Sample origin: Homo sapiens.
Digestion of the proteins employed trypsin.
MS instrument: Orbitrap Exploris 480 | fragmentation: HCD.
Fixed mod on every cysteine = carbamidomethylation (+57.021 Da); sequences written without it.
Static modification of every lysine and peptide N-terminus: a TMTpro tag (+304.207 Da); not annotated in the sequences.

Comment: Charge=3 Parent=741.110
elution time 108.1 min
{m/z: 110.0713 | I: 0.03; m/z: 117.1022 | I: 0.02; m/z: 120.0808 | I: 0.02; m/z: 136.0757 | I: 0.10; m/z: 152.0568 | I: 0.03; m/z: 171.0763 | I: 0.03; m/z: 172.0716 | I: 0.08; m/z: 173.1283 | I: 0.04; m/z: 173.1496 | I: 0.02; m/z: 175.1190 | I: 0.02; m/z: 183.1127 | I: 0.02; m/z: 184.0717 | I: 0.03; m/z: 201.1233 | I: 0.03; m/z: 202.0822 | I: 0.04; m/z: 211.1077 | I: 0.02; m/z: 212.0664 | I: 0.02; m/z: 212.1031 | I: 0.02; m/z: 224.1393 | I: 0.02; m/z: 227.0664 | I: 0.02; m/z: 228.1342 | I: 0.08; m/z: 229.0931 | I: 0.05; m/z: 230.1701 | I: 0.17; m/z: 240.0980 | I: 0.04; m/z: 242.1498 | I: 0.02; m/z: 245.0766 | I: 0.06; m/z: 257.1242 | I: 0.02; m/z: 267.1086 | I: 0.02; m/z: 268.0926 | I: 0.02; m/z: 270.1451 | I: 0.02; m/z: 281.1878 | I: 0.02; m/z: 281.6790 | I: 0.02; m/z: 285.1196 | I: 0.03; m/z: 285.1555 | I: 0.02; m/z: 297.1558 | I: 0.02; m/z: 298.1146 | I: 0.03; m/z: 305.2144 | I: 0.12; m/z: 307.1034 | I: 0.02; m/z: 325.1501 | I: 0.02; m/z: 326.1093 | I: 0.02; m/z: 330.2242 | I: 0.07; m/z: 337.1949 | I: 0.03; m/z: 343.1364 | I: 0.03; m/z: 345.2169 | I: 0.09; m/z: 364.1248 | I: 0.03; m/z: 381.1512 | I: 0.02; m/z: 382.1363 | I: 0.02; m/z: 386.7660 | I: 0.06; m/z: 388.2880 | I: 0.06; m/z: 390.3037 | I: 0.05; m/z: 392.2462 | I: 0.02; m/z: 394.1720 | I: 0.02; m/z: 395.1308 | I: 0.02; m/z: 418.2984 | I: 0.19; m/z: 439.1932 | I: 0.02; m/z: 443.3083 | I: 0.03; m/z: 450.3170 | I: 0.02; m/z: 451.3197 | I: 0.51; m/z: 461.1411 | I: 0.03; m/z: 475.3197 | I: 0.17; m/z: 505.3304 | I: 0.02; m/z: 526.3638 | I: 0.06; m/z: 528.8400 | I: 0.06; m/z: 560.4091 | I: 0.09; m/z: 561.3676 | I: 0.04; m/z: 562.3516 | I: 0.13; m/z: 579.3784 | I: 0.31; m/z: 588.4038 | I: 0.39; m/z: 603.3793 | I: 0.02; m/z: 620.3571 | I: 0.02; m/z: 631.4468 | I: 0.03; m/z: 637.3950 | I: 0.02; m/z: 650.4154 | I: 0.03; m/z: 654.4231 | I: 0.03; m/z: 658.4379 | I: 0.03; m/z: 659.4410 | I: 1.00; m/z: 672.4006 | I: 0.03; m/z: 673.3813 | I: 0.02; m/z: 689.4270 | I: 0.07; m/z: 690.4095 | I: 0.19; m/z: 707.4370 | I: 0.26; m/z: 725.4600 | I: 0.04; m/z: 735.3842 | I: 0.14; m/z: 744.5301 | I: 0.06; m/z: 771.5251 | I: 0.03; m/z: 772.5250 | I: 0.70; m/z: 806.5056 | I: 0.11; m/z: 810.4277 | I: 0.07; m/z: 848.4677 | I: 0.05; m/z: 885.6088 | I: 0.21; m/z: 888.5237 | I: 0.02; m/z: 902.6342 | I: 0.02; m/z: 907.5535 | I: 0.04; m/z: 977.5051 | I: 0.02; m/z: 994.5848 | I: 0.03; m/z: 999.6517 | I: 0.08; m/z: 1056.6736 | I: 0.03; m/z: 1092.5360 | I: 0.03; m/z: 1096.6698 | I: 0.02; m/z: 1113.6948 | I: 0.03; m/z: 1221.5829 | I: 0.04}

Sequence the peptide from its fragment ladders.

The precursor ion (m/z 741.110, charge 3+) has a neutral mass of 2220.308 Da.

The y series goes from the C-terminus, and its starting value is water plus a proton (19.018):
y1 451.3197: +432.3019 = K(+304.21)
y2 579.3784: +128.0587 = Q
y3 707.4370: +128.0586 = Q
y4 806.5056: +99.0686 = V
y5 907.5535: +101.0479 = T
y6 994.5848: +87.0313 = S
The gap from the last y ion to the whole peptide (MH+) is 1226.73, which corresponds to a stretch that the mass alone does not identify

b-ion series, N-terminus onward, starting at 1.007 (a proton):
b1 418.2984: +417.2911 = L/I with the terminal +304.21
b2 475.3197: +57.0213 = G
b3 588.4038: +113.0841 = L/I
b4 659.4410: +71.0372 = A
b5 772.5250: +113.0840 = L/I
b6 885.6088: +113.0838 = L/I
b7 999.6517: +114.0429 = N
b8 1056.6736: +57.0219 = G
b9 1113.6948: +57.0212 = G

Across the two ladders, b 1113.6948 to the complement of y 994.5848: 114.04 = N

The peptide in the match is LGIAILNGGNSTVQQK, at 2220.309 Da by calculation. Note that the steps do not separate L from I.

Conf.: firm, 99%
Explained peaks: 172.0716 is internal NG, 173.1283 is internal TV-CO, 183.1127 is internal TV-H2O, 184.0717 is internal NS-H2O, 201.1233 is internal TV, 202.0822 is internal NS, 228.1342 is internal LN, 229.0931 is internal NGG, 242.1498 is internal GIA, 257.1242 is internal QQ, 281.6790 is y(2)-NH3^2+, 285.1555 is internal LNG, 305.2144 is cleaved tag, 343.1364 is internal NGGN, 390.3037 is a(1), 418.2984 is b(1), 451.3197 is y(1), 475.3197 is b(2), 560.4091 is a(3), 561.3676 is y(2)-H2O, 562.3516 is y(2)-NH3, 579.3784 is y(2), 588.4038 is b(3), 631.4468 is a(4), 659.4410 is b(4), 689.4270 is y(3)-H2O, 690.4095 is y(3)-NH3, 707.4370 is y(3), 744.5301 is a(5), 772.5250 is b(5), 806.5056 is y(4), 885.6088 is b(6), 907.5535 is y(5), 994.5848 is y(6), 999.6517 is b(7), 1056.6736 is b(8), 1096.6698 is b(9)-NH3, 1113.6948 is b(9)